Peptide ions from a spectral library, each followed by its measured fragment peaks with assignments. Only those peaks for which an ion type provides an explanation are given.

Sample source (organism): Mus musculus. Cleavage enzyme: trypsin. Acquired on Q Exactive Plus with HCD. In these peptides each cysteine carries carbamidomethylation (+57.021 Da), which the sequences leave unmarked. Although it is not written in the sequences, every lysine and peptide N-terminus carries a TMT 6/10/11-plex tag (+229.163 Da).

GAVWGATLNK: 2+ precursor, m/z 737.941
'159.092' '4' "imm W"
'230.170' '100' "whole tag"
'244.108' '2' "int WG"
'259.197' '6' "a1"
'286.155' '1' "int VW"
'287.192' '19' "b1"
'330.234' '26' "a2"
'358.228' '66' "b2"
'376.275' '22' "y1"
'429.302' '28' "a3"
'457.297' '55' "b3"
'473.292' '3' "y2-NH3"
'490.319' '24' "y2"
'603.402' '13' "y3"
'615.382' '8' "a4"
'643.376' '17' "b4"
'700.397' '16' "b5"
'704.449' '13' "y4"
'728.941' '4' "precursor-H2O^2"
'729.432' '6' "precursor-NH3^2"
'743.440' '7' "a6"
'771.434' '14' "b6"
'775.487' '7' "y5"
'814.495' '1' "y6-H2O"
'832.509' '24' "y6"
'844.486' '1' "a7"
'854.469' '3' "b7-H2O"
'872.480' '11' "b7"
'967.554' '3' "b8-H2O"
'985.563' '5' "b8"
'1000.579' '1' "y7-H2O"
'1018.587' '18' "y7"
'1099.613' '4' "b9"
'1117.646' '6' "y8"
'1188.703' '2' "y9"
Confidence in the match: high, 99%

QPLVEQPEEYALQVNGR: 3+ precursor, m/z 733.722
'101.071' '12' "imm Q"
'102.055' '15' "imm E"
'136.075' '28' "imm Y"
'158.092' '9' "y1-NH3"
'175.118' '16' "y1"
'183.148' '5' "int PL-CO"
'199.107' '33' "int PE-CO"
'209.091' '6' "int PE-H2O"
'211.143' '10' "int PL"
'215.113' '7' "y2-NH3"
'227.101' '57' "int PE"
'229.117' '10' "int VE"
'230.169' '25' "whole tag"
'232.139' '50' "y2"
'235.107' '4' "int YA"
'240.096' '18' "int EQ-H2O"
'241.080' '7' "int EE-H2O"
'242.149' '9' "int LQ"
'258.107' '8' "int EQ"
'259.091' '9' "int EE"
'313.185' '6' "int ALQ"
'329.155' '11' "y3-NH3"
'330.232' '16' "a1"
'338.133' '5' "int PEE-H2O"
'346.181' '11' "y3"
'356.143' '46' "int PEE"
'358.227' '100' "b1"
'445.250' '18' "y4"
'455.280' '12' "b2"
'519.206' '4' "int PEEY"
'540.368' '13' "a3"
'568.363' '71' "b3"
'573.307' '19' "y5"
'639.435' '10' "a4"
'667.430' '63' "b4"
'686.391' '26' "y6"
'757.427' '21' "y7"
'768.475' '5' "a5"
'796.472' '46' "b5"
'896.533' '7' "a6"
'920.490' '21' "y8"
'924.530' '48' "b6"
'1049.531' '12' "y9"
'1178.568' '5' "y10"
'1179.573' '6' "y10 isotope"
'1275.626' '17' "y11"
Confidence in the match: high, 99%

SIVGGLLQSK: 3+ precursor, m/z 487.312
'101.071' '6' "imm Q"
'198.086' '2' "int QS-H2O"
'216.096' '1' "int QS"
'230.169' '33' "whole tag"
'232.157' '5' "y2^2"
'242.149' '6' "int LQ"
'287.180' '15' "y3-H2O^2"
'289.206' '3' "a1"
'317.201' '14' "b1"
'376.274' '38' "y1"
'402.290' '8' "a2"
'412.274' '2' "b2-H2O"
'430.285' '26' "b2"
'445.296' '3' "y2-H2O"
'463.306' '67' "y2"
'501.357' '3' "a3"
'529.353' '14' "b3"
'573.354' '6' "y3-H2O"
'574.337' '22' "y3-NH3"
'586.374' '16' "b4"
'591.364' '39' "y3"
'615.400' '8' "a5"
'643.395' '100' "b5"
'687.419' '1' "y4-NH3"
'704.447' '4' "y4"
'728.483' '26' "a6"
'756.478' '44' "b6"
'869.559' '5' "b7"
Confidence in the match: high, 99%

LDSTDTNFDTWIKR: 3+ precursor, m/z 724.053
'112.087' '4' "imm R-NH3"
'120.081' '34' "imm F"
'158.092' '4' "y1-NH3"
'159.091' '26' "imm W"
'175.118' '45' "y1"
'216.097' '5' "int TN"
'217.081' '5' "int TD"
'230.169' '100' "whole tag"
'260.138' '4' "int TW-CO"
'288.133' '6' "int TW"
'315.258' '12' "a1"
'343.253' '15' "b1"
'416.272' '5' "y4^2"
'458.280' '38' "b2"
'466.796' '72' "y5^2"
'515.348' '12' "y2-NH3"
'532.378' '5' "y2"
'545.311' '7' "b3"
'628.431' '10' "y3-NH3"
'646.357' '7' "b4"
'705.387' '18' "y9^2"
'705.889' '18' "y9^2 isotope"
'718.049' '3' "precursor-H2O^3"
'718.382' '7' "precursor-NH3^3"
'761.384' '34' "b5"
'831.537' '4' "y4"
'856.939' '9' "y12^2"
'862.430' '7' "b6"
'914.453' '7' "y13^2"
'915.558' '3' "y5-NH3"
'932.583' '8' "y5"
'976.474' '10' "b7"
'1047.612' '4' "y6"
'1238.567' '12' "b9"
Confidence in the match: high, 99%

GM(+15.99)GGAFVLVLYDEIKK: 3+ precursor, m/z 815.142
'120.080' '16' "imm F"
'136.075' '6' "imm Y"
'230.169' '42' "whole tag"
'259.195' '2' "a1"
'287.190' '5' "b1"
'367.269' '3' "y2^2"
'376.274' '16' "y1"
'423.810' '7' "y3^2"
'479.326' '3' "y4-H2O^2"
'484.269' '3' "b4-CH4SO"
'488.331' '28' "y4^2"
'545.843' '3' "y5^2"
'555.306' '10' "b5-CH4SO"
'619.304' '9' "b5"
'627.376' '5' "y6^2"
'683.917' '7' "y7^2"
'702.373' '18' "b6-CH4SO"
'733.529' '11' "y2"
'766.371' '12' "b6"
'789.995' '3' "y9^2"
'793.809' '53' "precursor-CH4SO^3"
'794.143' '100' "precursor-CH4SO^3 isotope"
'801.441' '20' "b7-CH4SO"
'846.613' '5' "y3"
'865.438' '11' "b7"
'914.524' '13' "b8-CH4SO"
'975.654' '7' "y4"
'978.521' '6' "b8"
'1013.593' '8' "b9-CH4SO"
'1077.587' '3' "b9"
'1090.684' '8' "y5"
'1126.676' '3' "b10-CH4SO"
'1253.743' '11' "y6"
'1366.827' '8' "y7"
'1404.761' '4' "b12-CH4SO"
'1465.894' '4' "y8"
Confidence in the match: high, 99%